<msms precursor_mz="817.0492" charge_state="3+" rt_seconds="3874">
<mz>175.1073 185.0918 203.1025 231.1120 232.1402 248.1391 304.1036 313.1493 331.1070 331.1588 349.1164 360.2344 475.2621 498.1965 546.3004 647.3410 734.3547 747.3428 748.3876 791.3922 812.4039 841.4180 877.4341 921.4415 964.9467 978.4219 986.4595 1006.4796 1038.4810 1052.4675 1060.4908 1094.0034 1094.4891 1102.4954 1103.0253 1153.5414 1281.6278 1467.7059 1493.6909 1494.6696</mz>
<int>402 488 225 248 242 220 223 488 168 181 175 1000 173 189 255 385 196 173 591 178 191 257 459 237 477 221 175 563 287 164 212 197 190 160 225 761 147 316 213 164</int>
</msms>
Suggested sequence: unidentified
Measured neutral mass: 2448.126 Da

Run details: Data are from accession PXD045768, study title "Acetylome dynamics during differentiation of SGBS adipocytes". Taxonomy: Homo sapiens. Recorded for this sample: strain: SGBS; material: differentiating adipocytes (cells); treatment: adipogenic differentiation; extract: acetyl-lysine immunoaffinity enriched peptides. Cleaved with trypsin. MS used: Q Exactive HF.